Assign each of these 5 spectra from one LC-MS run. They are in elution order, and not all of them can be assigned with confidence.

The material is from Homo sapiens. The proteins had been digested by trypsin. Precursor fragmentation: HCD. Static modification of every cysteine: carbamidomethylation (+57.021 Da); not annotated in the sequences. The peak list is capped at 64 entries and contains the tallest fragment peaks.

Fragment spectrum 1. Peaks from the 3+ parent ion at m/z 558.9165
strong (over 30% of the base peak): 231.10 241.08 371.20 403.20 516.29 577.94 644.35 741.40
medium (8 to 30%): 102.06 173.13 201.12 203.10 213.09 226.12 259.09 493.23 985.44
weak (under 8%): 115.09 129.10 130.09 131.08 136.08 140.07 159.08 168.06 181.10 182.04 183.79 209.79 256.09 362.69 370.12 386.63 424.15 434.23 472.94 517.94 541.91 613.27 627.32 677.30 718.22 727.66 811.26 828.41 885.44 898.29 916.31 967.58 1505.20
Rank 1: EEEEDGTGSPQLNNR
Conf.: 90%
Calculated mass: 1673.7129 Da; Error: +8.8 ppm; Backbone bonds with an ion: 6 of 14
Peak annotations:
* 102.06 = a1
* 131.08 = GT-28 internal
* 159.08 = GT internal
* 226.12 = PQ internal
* 231.10 = a2
* 241.08 = b2-18
* 259.09 = b2
* 362.69 = y6-17^2
* 370.12 = b3-18
* 371.20 = y6^2
* 403.20 = y3
* 434.23 = y8-18^2
* 516.29 = y4
* 627.32 = y5-17
* 644.35 = y5
* 741.40 = y6
* 885.44 = y8
* 916.31 = b9-18

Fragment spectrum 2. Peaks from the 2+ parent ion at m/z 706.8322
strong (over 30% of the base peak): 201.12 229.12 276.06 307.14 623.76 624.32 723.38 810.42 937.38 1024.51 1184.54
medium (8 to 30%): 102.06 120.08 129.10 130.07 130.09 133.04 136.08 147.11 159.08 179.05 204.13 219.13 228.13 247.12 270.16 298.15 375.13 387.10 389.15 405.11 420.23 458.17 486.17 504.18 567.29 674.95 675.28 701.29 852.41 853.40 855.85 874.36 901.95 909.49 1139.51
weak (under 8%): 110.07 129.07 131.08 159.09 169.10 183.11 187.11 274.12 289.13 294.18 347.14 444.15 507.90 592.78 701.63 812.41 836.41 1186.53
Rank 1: VQ(deam)CDVSVGFICK
Conf.: 99%
Calculated mass: 1411.6476 Da; Error: +1.6 ppm; Backbone bonds with an ion: 10 of 11
Peak annotations:
* 120.08 = immonium F
* 129.10 = y1-18
* 130.09 = y1-17
* 133.04 = immonium C(cam)
* 147.11 = y1
* 169.10 = VS-18 internal
* 187.11 = VS internal
* 201.12 = a2
* 229.12 = b2
* 274.12 = IC internal
* 276.06 = CD internal
* 289.13 = y2-18
* 307.14 = y2
* 375.13 = CDV internal
* 389.15 = b3
* 405.11 = Q(deam)CD internal
* 420.23 = y3
* 486.17 = b4-18
* 504.18 = b4
* 567.29 = y4
* 592.78 = y10^2
* 624.32 = y5
* 723.38 = y6
* 810.42 = y7
* 909.49 = y8
* 1024.51 = y9
* 1184.54 = y10

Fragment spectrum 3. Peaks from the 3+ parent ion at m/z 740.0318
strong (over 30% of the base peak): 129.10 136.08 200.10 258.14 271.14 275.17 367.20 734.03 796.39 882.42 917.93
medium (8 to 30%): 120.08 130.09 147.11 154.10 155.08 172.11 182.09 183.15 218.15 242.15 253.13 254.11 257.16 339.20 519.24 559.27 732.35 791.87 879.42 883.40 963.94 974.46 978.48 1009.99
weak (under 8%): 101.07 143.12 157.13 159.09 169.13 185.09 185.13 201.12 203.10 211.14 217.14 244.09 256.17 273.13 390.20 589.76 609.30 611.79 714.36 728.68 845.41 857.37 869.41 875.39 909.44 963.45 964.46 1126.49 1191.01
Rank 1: QAALAGN(deam)DRNIDVFNVEDQK
Conf.: 90%
Other candidates: QAALAGNDRN(deam)IDVFNVEDQK (prob. 10%)
The fragments leave the site open.
Calculated mass: 2217.0662 Da; Error: +3.3 ppm; Backbone bonds with an ion: 12 of 19
Peak annotations for the leading candidate:
* 101.07 = a1
* 120.08 = immonium F
* 129.10 = y1-18
* 130.09 = y1-17
* 147.11 = y1
* 157.13 = AL-28 internal
* 172.11 = a2
* 182.09 = b2-18
* 185.13 = AL internal
* 200.10 = b2
* 242.15 = LAG internal
* 244.09 = DQ internal
* 253.13 = b3-18
* 254.11 = b3-17
* 256.17 = AAL internal
* 257.16 = y2-18
* 258.14 = y2-17
* 271.14 = b3
* 275.17 = y2
* 367.20 = b4-17
* 390.20 = y3
* 519.24 = y4
* 609.30 = b7-18
* 611.79 = b12-18^2
* 732.35 = y6
* 734.03 = prec-18^3
* 791.87 = b15-18^2
* 796.39 = y13^2
* 879.42 = y7
* 882.42 = y15^2
* 917.93 = y16^2
* 963.45 = b18-18^2
* 963.94 = b18-17^2
* 974.46 = y17^2
* 978.48 = y8
* 1009.99 = y18^2

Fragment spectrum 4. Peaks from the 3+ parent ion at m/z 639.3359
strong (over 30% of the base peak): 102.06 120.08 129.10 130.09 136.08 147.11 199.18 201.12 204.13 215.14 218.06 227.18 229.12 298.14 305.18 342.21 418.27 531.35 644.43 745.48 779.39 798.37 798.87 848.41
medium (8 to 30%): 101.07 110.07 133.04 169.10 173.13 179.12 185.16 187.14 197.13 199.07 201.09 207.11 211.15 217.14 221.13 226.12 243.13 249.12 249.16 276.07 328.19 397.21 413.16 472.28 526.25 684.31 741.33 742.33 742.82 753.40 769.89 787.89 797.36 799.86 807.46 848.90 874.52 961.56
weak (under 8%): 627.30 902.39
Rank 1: IDLPAEN(deam)SNSETIIITGK
Conf.: 55%
Other candidates: IDLPAENSN(deam)SETIIITGK (prob. 40%)
The fragments leave the site open.
Peak annotations for the leading candidate:
* 102.06 = immonium E
* 129.10 = y1-18
* 130.09 = y1-17
* 147.11 = y1
* 169.10 = PA internal
* 187.14 = TI-28 internal
* 197.13 = TI-18 internal
* 199.18 = II-28 internal
* 201.09 = AE internal
* 201.12 = a2
* 204.13 = y2
* 211.15 = LP internal
* 215.14 = TI internal
* 227.18 = II internal
* 229.12 = b2
* 298.14 = PAE internal
* 305.18 = y3
* 342.21 = b3
* 397.21 = DLPA internal
* 418.27 = y4
* 472.28 = y9-18^2
* 531.35 = y5
* 644.43 = y6
* 745.48 = y7
* 779.39 = y15-17^2
* 787.89 = y15^2
* 874.52 = y8
* 961.56 = y9

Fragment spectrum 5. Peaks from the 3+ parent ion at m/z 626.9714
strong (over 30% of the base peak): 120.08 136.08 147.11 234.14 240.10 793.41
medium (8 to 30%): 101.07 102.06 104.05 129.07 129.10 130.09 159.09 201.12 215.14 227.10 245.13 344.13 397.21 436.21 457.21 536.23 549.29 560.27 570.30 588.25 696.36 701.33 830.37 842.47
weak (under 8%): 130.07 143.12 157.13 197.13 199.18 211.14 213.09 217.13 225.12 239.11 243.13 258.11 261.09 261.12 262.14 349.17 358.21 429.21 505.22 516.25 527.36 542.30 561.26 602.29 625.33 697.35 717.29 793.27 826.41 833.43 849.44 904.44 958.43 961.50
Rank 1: IPMDIMEQQPFLSDSK
Conf.: 99%
Calculated mass: 1877.8903 Da; Error: +1.1 ppm; Backbone bonds with an ion: 13 of 15
Peak annotations:
* 101.07 = immonium Q
* 102.06 = immonium E
* 104.05 = immonium M
* 120.08 = immonium F
* 129.10 = y1-18
* 130.09 = y1-17
* 147.11 = y1
* 201.12 = LS internal
* 211.14 = b2
* 217.13 = PF-28 internal
* 234.14 = y2
* 240.10 = EQ-18 internal
* 245.13 = PF internal
* 258.11 = EQ internal
* 261.09 = ME internal
* 344.13 = PMD internal
* 349.17 = y3
* 358.21 = PFL internal
* 397.21 = y7^2
* 429.21 = a4
* 436.21 = y4
* 457.21 = b4
* 516.25 = y9-18^2
* 542.30 = a5
* 549.29 = y5
* 560.27 = PFLSD internal
* 570.30 = b5
* 588.25 = PMDIM internal
* 696.36 = y6
* 701.33 = b6
* 717.29 = PMDIME internal
* 793.41 = y7
* 830.37 = b7
* 904.44 = y8-17
* 958.43 = b8